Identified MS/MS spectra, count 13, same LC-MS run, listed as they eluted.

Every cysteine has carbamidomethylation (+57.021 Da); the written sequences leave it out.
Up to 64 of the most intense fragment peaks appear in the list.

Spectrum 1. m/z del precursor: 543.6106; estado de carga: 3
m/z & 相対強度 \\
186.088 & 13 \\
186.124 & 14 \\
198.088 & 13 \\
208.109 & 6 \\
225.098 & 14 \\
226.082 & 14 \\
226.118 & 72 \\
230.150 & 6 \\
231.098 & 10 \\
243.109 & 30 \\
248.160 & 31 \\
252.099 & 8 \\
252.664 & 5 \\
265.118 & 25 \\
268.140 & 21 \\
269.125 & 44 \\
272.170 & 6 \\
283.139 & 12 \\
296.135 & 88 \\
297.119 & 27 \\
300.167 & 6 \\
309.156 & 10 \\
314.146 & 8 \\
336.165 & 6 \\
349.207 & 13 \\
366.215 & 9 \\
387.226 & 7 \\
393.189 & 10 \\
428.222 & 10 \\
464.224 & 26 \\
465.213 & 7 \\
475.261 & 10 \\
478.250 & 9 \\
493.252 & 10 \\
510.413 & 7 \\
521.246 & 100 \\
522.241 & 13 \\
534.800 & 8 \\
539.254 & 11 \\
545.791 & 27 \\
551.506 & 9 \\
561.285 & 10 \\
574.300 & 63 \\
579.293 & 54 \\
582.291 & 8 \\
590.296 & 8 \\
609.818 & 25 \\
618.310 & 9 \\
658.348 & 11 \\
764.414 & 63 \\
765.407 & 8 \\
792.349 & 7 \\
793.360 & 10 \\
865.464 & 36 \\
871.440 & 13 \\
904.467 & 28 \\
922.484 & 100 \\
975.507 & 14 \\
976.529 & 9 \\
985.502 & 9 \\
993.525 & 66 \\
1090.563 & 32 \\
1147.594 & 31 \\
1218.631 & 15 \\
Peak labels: 248.160 [y2]; 349.207 [y3]; 478.250 [y4]; 579.293 [y5]; 764.414 [y7]; 865.464 [y8]; 922.484 [y9]; 993.525 [y10]; 1090.563 [y11]; 545.791 [y11 2+]; 1147.594 [y12]; 574.300 [y12 2+]; 1218.631 [y13]; 609.818 [y13 2+]; 658.348 [y14 2+]; 186.088 [b2]; 243.109 [b3]; 314.146 [b4]; 539.254 [b7]; 230.150 [y2-H2O]; 561.285 [y5-H2O]; 904.467 [y9-H2O]; 975.507 [y10-H2O]; 225.098 [b3-H2O]; 226.082 [b3-NH3]; 296.135 [b4-H2O]; 297.119 [b4-NH3]; 393.189 [b5-H2O]; 464.224 [b6-H2O]; 465.213 [b6-NH3]; 521.246 [b7-H2O]; 186.124 [internal GK]; 226.118 [internal GAP]; 231.098 [internal TE]; 283.139 [internal GGAP]
Peptide: QGGAPAGPAGTGKTETTK - confident, 99%
Mods: none; Formula: C67H113N21O26

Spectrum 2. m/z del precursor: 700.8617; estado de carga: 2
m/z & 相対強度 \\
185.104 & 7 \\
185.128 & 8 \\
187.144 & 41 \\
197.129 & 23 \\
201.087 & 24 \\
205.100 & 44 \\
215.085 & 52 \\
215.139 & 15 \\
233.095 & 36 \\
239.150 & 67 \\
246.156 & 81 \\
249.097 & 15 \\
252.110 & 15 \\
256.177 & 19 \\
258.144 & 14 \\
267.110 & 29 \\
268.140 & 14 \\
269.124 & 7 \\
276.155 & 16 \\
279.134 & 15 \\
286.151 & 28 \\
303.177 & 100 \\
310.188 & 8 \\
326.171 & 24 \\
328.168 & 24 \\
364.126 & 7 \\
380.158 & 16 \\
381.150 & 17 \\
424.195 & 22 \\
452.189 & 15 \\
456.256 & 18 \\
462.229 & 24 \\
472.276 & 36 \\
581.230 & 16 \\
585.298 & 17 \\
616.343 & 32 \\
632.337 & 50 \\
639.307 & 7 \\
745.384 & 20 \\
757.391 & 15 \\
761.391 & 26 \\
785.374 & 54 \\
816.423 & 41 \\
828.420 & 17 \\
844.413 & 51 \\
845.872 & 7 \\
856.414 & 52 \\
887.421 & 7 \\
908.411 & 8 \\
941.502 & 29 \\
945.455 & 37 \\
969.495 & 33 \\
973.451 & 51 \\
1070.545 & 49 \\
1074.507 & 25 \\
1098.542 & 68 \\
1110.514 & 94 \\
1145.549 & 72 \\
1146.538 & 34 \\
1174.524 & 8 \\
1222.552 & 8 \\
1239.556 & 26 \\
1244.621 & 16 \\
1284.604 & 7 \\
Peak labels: 303.177 [y2]; 616.343 [y5]; 745.384 [y6]; 816.423 [y7]; 945.455 [y8]; 1074.507 [y9]; 1145.549 [y10]; 256.177 [b2]; 456.256 [b4]; 585.298 [b5]; 785.374 [b7]; 856.414 [b8]; 969.495 [b9]; 1098.542 [b10]; 286.151 [y2-NH3]; 1284.604 [y11-NH3]; 239.150 [b2-NH3]; 310.188 [b3-NH3]; 639.307 [b6-NH3]; 828.420 [a8]; 941.502 [a9]; 1070.545 [a10]
Peptide: VRAEEAEALEQR - confident, 99%
Mods: none; Formula: C57H97N19O22

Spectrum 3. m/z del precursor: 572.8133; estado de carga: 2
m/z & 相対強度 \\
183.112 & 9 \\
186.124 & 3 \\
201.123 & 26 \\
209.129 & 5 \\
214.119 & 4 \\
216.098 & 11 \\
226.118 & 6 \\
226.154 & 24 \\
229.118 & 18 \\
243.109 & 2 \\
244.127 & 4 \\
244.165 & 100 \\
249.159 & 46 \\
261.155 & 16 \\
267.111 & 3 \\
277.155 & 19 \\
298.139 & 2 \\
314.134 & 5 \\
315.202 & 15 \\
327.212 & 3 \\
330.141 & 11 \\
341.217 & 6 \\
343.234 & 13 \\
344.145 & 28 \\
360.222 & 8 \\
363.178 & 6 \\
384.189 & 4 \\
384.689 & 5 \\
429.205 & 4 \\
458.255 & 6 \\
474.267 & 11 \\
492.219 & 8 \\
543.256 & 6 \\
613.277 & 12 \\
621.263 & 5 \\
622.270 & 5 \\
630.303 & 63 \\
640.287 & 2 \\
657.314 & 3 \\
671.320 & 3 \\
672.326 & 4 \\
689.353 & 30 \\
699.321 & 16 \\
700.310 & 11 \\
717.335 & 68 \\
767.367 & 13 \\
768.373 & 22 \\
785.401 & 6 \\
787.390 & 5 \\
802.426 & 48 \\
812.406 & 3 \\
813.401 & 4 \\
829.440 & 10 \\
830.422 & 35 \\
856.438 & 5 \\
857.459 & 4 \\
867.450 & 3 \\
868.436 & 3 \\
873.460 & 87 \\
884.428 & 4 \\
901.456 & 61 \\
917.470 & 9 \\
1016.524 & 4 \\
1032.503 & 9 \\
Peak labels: 244.165 [y2]; 315.202 [y3]; 917.470 [y9]; 327.212 [b3]; 458.255 [b4]; 630.303 [b6]; 717.335 [b7]; 830.422 [b8]; 901.456 [b9]; 226.154 [y2-H2O]; 249.159 [y5-H2O 2+]; 613.277 [b6-NH3]; 699.321 [b7-H2O]; 700.310 [b7-NH3]; 812.406 [b8-H2O]; 813.401 [b8-NH3]; 884.428 [b9-NH3]; 802.426 [a8]; 873.460 [a9]; 183.112 [internal SI-H2O]; 201.123 [internal SI]
Peptide: RAVMGDSIAPK - confident, 99%
Mods: none; Formula: C48H85N15O15S
Probably mixed in: LDDLSQNVNK (2+, m/z 573.29): 229.118 [b2]; 261.155 [y2]; 344.145 [b3]; 360.222 [y3]; 474.267 [y4]; 689.353 [y6]

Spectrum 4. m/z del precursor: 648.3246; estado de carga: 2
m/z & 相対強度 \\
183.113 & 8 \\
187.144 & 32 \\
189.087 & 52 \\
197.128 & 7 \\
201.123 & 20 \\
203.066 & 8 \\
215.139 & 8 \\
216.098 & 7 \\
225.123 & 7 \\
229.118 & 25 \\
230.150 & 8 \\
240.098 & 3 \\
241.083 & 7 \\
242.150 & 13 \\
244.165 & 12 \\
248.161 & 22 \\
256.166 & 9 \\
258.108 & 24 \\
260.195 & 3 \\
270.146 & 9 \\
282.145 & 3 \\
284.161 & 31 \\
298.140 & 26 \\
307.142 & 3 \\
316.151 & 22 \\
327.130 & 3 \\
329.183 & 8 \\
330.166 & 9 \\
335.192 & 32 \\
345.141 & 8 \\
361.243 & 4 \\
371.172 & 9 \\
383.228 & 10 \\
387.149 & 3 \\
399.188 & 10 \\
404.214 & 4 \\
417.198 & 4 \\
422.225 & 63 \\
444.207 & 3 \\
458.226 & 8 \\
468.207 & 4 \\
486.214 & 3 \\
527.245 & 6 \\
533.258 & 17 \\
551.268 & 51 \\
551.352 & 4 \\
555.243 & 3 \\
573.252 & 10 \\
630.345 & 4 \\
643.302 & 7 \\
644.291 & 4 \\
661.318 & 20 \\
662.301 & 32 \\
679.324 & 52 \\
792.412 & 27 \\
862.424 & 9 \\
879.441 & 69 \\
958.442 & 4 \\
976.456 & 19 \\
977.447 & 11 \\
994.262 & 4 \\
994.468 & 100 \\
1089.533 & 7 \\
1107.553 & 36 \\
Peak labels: 248.161 [y2]; 335.192 [y3]; 422.225 [y4]; 551.268 [y5]; 679.324 [y6]; 792.412 [y7]; 879.441 [y8]; 994.468 [y9]; 1107.553 [y10]; 189.087 [b2]; 417.198 [b4]; 230.150 [y2-H2O]; 404.214 [y4-H2O]; 533.258 [y5-H2O]; 661.318 [y6-H2O]; 662.301 [y6-NH3]; 976.456 [y9-H2O]; 977.447 [y9-NH3]; 1089.533 [y10-H2O]; 284.161 [b3-H2O]; 399.188 [b4-H2O]; 486.214 [b5-H2O]; 183.113 [internal SL-H2O]; 187.144 [internal TL-CO]; 197.128 [internal TL-H2O]; 201.123 [internal SL]; 203.066 [internal DS]; 215.139 [internal TL]; 229.118 [internal LD]; 240.098 [internal QE-H2O]; 242.150 [internal LQ]; 258.108 [internal QE]; 298.140 [internal LDS-H2O]; 316.151 [internal LDS]; 327.130 [internal QES-H2O]; 329.183 [internal SLQ]; 330.166 [internal TLD]; 345.141 [internal QES]; 444.207 [internal DSLQ]; 458.226 [internal SLQE]
Peptide: STLDSLQESSTK - fairly confident, 90%
Mods: none; Formula: C52H90N14O24

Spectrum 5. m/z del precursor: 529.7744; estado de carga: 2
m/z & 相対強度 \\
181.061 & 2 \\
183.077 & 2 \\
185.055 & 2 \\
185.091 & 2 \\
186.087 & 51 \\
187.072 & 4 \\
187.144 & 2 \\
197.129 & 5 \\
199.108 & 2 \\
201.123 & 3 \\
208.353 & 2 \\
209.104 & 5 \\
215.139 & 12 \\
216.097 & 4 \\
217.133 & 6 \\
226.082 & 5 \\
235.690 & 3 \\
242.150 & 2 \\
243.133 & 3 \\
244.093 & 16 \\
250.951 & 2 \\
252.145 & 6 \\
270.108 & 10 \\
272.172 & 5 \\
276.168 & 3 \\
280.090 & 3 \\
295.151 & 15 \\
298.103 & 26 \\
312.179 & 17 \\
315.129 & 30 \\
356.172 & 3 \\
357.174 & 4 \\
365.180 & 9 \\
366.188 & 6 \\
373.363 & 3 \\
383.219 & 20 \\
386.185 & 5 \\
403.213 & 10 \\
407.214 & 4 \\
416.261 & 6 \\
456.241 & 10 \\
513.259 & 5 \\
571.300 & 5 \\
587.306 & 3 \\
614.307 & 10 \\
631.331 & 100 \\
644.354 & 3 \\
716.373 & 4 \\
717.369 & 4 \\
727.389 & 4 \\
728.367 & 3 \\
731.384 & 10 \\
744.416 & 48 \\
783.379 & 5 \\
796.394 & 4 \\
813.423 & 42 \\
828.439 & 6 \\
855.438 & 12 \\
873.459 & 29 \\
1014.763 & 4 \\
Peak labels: 312.179 [y2]; 383.219 [y3]; 631.331 [y5]; 744.416 [y6]; 873.459 [y7]; 186.087 [b2]; 315.129 [b3]; 295.151 [y2-NH3]; 366.188 [y3-NH3]; 513.259 [y4-NH3]; 614.307 [y5-NH3]; 727.389 [y6-NH3]; 298.103 [b3-NH3]; 187.144 [internal LT-CO]; 197.129 [internal LT-H2O]; 209.104 [internal AH]; 215.139 [internal LT]; 216.097 [internal NE-CO]; 226.082 [internal NE-H2O]; 243.133 [internal EL]; 244.093 [internal NE]; 356.172 [internal FAH]
Peptide: ANELTFAHR - confident, 99%
Mods: none; Formula: C46H71N15O14

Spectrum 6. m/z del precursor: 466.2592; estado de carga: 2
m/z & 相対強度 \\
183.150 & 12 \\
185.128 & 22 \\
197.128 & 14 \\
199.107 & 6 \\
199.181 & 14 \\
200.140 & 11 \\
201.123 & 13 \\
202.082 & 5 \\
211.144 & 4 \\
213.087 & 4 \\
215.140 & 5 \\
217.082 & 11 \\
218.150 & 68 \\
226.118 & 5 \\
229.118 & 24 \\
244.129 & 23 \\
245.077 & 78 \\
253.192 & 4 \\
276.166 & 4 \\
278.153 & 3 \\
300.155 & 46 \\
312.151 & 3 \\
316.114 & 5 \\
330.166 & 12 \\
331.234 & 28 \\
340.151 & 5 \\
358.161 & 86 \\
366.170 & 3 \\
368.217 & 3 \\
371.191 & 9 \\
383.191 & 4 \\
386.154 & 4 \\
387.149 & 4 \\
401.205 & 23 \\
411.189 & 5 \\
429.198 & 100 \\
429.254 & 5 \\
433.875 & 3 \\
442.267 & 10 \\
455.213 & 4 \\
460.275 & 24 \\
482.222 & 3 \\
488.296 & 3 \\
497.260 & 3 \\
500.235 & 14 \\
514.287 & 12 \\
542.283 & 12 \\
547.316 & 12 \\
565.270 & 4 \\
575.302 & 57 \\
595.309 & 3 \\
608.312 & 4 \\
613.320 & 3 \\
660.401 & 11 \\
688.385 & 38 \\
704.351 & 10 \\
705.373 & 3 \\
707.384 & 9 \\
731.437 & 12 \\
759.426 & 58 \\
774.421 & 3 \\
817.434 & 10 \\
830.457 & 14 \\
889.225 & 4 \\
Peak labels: 218.150 [y2]; 331.234 [y3]; 460.275 [y4]; 575.302 [y5]; 688.385 [y6]; 759.426 [y7]; 830.457 [y8]; 244.129 [b3]; 200.140 [y2-H2O]; 201.123 [y2-NH3]; 442.267 [y4-H2O]; 226.118 [b3-H2O]; 300.155 [internal ALD]; 340.151 [internal LDE-H2O]; 358.161 [internal LDE]; 371.191 [internal AALD]; 429.198 [internal ALDE]
Peptide: TAALDEIAK - confident, 99%
Mods: none; Formula: C40H70N10O15

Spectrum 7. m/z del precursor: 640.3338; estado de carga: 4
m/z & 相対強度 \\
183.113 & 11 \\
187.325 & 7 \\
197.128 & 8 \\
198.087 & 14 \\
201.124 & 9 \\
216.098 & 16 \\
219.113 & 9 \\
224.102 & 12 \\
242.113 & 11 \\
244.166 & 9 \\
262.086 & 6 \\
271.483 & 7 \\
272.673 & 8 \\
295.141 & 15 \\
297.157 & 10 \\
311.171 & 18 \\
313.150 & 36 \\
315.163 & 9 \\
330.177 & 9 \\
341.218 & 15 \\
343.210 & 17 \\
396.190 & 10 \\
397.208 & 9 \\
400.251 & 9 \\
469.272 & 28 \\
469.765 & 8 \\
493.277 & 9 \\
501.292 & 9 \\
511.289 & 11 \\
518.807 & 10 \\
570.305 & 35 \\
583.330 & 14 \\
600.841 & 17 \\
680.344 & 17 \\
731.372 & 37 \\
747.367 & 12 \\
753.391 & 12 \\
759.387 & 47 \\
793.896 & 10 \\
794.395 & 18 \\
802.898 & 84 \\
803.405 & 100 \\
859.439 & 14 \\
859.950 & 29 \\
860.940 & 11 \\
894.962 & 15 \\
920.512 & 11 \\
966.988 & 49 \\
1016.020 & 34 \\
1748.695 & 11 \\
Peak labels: 343.210 [y3]; 469.272 [y8 2+]; 518.807 [y9 2+]; 680.344 [y11 2+]; 759.387 [y13 2+]; 802.898 [y14 2+]; 859.439 [y15 2+]; 894.962 [y16 2+]; 966.988 [y18 2+]; 583.330 [y5-NH3]; 920.512 [y8-NH3]; 793.896 [y14-H2O 2+]; 794.395 [y14-NH3 2+]; 311.171 [b4-H2O]; 511.289 [b6-H2O]; 198.087 [internal GGT-H2O]; 216.098 [internal GGT]; 224.102 [internal PGS-H2O]; 242.113 [internal PGS]; 313.150 [internal PGSA]; 803.405 [y14 2+ isotope]
Peptide: LGGTVTPGSALSGTCYVSHITRPAR - fairly confident, 90%
Mods: only the fixed ones; Formula: C109H180N34O35S

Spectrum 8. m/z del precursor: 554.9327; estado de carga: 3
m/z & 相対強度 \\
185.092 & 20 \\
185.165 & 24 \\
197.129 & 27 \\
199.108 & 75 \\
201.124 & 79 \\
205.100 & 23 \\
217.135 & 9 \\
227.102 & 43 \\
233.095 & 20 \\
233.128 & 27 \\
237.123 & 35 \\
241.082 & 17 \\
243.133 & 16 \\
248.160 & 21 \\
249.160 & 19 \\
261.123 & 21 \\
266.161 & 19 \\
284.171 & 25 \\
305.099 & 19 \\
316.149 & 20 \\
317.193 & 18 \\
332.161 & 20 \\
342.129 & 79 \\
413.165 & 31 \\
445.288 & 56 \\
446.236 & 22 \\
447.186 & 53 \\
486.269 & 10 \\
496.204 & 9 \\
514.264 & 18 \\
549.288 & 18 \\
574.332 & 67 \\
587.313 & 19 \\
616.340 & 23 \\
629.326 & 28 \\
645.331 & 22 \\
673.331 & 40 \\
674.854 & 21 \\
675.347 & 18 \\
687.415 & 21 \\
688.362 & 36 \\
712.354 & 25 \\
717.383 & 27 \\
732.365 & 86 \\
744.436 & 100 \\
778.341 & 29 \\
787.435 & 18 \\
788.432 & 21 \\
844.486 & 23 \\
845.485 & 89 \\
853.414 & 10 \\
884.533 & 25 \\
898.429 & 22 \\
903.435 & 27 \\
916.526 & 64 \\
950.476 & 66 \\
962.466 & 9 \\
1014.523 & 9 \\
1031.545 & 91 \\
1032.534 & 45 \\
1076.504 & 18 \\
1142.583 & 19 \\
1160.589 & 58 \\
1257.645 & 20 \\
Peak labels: 445.288 [y4]; 574.332 [y5]; 687.415 [y6]; 744.436 [y7]; 845.485 [y8]; 916.526 [y9]; 1031.545 [y10]; 1160.589 [y11]; 1257.645 [y12]; 629.326 [y12 2+]; 305.099 [b2]; 1014.523 [y10-NH3]; 1142.583 [y11-H2O]; 342.129 [internal PED]; 413.165 [internal PEDA]
Peptide: (ac)-MMTPEDATGLEAARK - confident, 99%
Mods: acetylation on the N-terminus; Formula: C68H115N19O25S2

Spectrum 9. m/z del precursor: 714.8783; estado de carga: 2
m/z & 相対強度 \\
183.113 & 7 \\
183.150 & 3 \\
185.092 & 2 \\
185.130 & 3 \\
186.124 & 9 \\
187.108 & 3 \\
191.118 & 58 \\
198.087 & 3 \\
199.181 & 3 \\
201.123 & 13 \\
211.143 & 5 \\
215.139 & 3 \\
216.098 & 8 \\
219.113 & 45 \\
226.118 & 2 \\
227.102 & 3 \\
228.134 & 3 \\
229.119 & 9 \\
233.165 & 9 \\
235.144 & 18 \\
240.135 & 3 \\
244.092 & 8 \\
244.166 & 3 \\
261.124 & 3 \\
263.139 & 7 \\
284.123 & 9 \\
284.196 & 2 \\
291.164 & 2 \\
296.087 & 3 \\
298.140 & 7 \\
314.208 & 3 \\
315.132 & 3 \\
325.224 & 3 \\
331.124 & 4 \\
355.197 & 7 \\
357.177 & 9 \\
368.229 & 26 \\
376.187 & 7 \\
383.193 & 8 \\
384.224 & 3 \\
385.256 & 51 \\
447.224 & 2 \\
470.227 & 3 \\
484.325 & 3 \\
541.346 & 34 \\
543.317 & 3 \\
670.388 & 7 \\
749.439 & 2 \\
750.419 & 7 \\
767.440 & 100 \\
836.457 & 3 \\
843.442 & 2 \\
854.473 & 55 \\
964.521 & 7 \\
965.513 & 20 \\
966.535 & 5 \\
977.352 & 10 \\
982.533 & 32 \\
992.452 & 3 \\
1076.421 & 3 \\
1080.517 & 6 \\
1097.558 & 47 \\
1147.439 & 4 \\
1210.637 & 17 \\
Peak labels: 385.256 [y3]; 484.325 [y4]; 541.346 [y5]; 670.388 [y6]; 767.440 [y7]; 384.224 [y7 2+]; 854.473 [y8]; 982.533 [y9]; 1097.558 [y10]; 1210.637 [y11]; 219.113 [b2]; 447.224 [b4]; 368.229 [y3-NH3]; 750.419 [y7-NH3]; 836.457 [y8-H2O]; 964.521 [y9-H2O]; 965.513 [y9-NH3]; 191.118 [a2]; 183.150 [internal PL-CO]; 185.092 [internal SP]; 198.087 [internal QS-H2O]; 201.123 [internal LD-CO]; 211.143 [internal PL]; 216.098 [internal QS]; 227.102 [internal PE]; 229.119 [internal LD]; 244.092 [internal DQ]; 284.123 [internal PEG]; 331.124 [internal DQS]; 357.177 [internal LDQ]; 376.187 [internal FLD]; 383.193 [internal PEGV]
Peptide: AFLDQSPEGVPLR - confident, 99%
Mods: none; Formula: C64H101N17O20

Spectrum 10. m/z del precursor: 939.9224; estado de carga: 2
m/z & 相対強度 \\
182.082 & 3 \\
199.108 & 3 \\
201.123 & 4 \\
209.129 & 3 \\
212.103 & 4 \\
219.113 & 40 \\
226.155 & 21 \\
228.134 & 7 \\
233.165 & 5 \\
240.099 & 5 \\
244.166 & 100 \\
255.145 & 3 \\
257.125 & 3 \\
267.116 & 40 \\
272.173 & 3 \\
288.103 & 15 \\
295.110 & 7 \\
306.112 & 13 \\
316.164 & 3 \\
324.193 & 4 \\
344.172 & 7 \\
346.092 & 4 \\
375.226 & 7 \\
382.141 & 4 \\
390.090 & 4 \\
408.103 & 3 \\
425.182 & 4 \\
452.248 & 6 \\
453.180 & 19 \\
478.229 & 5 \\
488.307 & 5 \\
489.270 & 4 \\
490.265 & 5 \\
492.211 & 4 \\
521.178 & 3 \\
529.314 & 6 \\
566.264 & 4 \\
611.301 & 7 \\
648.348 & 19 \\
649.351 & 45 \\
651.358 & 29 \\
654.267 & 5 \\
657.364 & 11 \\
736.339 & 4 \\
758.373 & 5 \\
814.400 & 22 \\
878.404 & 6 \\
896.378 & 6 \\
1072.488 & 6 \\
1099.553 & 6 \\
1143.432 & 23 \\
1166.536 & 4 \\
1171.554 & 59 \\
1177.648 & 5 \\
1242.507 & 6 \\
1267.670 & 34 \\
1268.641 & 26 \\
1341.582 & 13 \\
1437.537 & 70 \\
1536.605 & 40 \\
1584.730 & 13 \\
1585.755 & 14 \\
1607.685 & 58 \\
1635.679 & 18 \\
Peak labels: 244.166 [y2]; 1177.648 [y10]; 1584.730 [y13]; 295.110 [b2]; 382.141 [b3]; 1437.537 [b11]; 1536.605 [b12]; 1635.679 [b13]; 226.155 [y2-H2O]; 267.116 [a2]; 1607.685 [a13]; 390.090 [internal SCC-H2O]; 408.103 [internal SCC]
Peptide: YMSCCLMYRGDVVPK - fairly confident, 90%
Mods: only the fixed ones; Formula: C80H127N21O23S4

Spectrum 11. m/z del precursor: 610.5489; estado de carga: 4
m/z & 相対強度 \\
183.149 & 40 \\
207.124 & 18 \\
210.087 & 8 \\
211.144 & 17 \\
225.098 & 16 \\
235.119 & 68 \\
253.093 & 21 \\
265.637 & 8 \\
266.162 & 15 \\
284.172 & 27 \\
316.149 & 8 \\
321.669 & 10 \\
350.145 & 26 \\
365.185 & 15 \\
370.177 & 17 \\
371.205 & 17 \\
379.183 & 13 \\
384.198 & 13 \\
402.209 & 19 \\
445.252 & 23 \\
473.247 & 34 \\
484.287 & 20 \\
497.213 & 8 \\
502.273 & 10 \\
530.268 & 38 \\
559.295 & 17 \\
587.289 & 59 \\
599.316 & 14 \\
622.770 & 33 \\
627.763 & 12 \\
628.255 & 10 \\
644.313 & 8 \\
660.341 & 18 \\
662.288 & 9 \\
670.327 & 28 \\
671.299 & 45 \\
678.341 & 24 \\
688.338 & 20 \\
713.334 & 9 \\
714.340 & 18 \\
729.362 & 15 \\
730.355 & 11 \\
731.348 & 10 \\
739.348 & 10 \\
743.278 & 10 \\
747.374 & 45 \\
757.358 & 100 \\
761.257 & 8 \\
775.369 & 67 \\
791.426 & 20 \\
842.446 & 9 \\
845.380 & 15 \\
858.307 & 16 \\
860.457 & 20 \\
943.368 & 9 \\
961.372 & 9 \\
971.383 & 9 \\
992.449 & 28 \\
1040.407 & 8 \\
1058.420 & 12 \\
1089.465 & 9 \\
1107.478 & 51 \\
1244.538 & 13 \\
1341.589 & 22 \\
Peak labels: 284.172 [y2]; 371.205 [y3]; 484.287 [y4]; 599.316 [y5]; 714.340 [y6]; 845.380 [y7]; 992.449 [y8]; 1107.478 [y9]; 1244.538 [y10]; 622.770 [y10 2+]; 1341.589 [y11]; 671.299 [y11 2+]; 402.209 [b4]; 473.247 [b5]; 530.268 [b6]; 265.637 [b6 2+]; 587.289 [b7]; 688.338 [b8]; 775.369 [b9]; 266.162 [y2-H2O]; 1089.465 [y9-H2O]; 662.288 [y11-H2O 2+]; 384.198 [b4-H2O]; 670.327 [b8-H2O]; 757.358 [b9-H2O]; 379.183 [b9-H2O 2+]; 445.252 [a5]; 502.273 [a6]; 559.295 [a7]; 660.341 [a8]; 747.374 [a9]; 183.149 [internal IP-CO]; 207.124 [internal PH-CO]; 211.144 [internal IP]; 225.098 [internal SH]; 235.119 [internal PH]; 253.093 [internal HD]; 316.149 [internal DLS]; 350.145 [internal PHD]; 497.213 [internal PHDF]; 628.255 [internal PHDFM]; 743.278 [internal PHDFMD]
Peptide: RSGTAGGTSIPLPHDFMDDLSHK - confident, 99%
Mods: none; Formula: C104H163N31O35S

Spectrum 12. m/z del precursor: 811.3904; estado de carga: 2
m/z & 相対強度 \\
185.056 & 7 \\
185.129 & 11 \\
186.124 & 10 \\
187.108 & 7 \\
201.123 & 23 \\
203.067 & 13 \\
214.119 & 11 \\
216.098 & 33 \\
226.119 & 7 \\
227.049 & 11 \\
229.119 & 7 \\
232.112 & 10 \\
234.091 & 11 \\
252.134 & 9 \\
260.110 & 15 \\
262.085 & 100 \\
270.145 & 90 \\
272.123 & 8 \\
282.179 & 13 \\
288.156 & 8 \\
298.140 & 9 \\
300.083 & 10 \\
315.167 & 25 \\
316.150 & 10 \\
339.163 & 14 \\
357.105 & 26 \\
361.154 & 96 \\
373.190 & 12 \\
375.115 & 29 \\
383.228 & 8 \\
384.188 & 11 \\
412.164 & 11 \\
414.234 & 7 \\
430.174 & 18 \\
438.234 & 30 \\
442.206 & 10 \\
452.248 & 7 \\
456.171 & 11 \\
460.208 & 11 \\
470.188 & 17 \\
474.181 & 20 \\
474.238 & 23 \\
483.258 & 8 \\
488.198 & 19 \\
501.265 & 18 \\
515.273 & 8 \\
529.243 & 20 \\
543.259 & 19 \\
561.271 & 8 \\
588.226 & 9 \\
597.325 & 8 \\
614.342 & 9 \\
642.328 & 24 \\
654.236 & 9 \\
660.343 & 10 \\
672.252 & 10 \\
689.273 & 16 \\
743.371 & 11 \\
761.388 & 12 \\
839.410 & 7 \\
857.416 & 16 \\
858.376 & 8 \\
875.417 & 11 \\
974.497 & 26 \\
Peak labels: 262.085 [b2]; 361.154 [b3]; 474.238 [b4]; 561.271 [b5]; 660.343 [b6]; 761.388 [b7]; 974.497 [b9]; 543.259 [b5-H2O]; 642.328 [b6-H2O]; 743.371 [b7-H2O]; 857.416 [b8-H2O]; 234.091 [a2]; 270.145 [internal SVT-H2O]; 272.123 [internal VGD]; 288.156 [internal SVT]; 298.140 [internal SDI-H2O]; 315.167 [internal VTN]; 316.150 [internal SDI]; 373.190 [internal CVL]; 375.115 [internal GDSD]; 414.234 [internal VTNV]
Peptide: TCVLSVTNVGDSDIAA - confident, 99%
Mods: only the fixed ones; Formula: C66H112N18O27S

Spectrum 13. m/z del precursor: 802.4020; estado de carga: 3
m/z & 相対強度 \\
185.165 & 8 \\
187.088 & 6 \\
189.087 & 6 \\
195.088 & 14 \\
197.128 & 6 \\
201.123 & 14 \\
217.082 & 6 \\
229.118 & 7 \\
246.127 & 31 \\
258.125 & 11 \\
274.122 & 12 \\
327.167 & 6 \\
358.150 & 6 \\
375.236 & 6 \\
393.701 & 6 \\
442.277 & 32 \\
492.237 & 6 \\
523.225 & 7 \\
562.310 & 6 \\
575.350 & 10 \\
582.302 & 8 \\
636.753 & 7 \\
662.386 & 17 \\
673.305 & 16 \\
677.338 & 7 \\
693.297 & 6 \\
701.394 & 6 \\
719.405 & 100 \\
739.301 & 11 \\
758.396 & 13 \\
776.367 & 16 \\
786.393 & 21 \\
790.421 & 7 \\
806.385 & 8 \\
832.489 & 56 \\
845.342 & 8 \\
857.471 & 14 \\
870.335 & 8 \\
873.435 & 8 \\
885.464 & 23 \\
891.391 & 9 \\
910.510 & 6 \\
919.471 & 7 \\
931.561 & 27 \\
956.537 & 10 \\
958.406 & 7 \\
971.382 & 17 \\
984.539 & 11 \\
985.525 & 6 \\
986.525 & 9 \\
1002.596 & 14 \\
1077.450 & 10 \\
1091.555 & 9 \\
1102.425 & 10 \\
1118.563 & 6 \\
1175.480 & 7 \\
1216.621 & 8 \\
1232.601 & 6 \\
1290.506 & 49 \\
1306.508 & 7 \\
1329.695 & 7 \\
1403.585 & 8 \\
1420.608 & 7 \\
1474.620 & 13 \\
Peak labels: 375.236 [y3]; 575.350 [y5]; 662.386 [y6]; 719.405 [y7]; 832.489 [y8]; 931.561 [y9]; 1002.596 [y10]; 189.087 [b2]; 1175.480 [b12]; 1290.506 [b13]; 1403.585 [b14]; 1474.620 [b15]; 701.394 [y7-H2O]; 636.753 [b13-H2O 2+]; 693.297 [b14-H2O 2+]
Peptide: STMTMSEHGGGVDIAVIGSSLVTR - fairly confident, 90%
Mods: none; Formula: C99H169N29O36S2

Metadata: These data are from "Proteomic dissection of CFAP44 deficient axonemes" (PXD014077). Source species: Leishmania mexicana MHOM/GT/2001/U1103. Conditions of this sample: strain: MHOM/GT/2001/U1103 Cas9 T7; material: flagellar skeletons (axonemes) of promastigotes; genotype: parental (Cas9 T7); extract: detergent- and salt-insoluble flagellar skeleton fraction. Cleavage enzyme: trypsin. Run on Q Exactive, fragmented with HCD.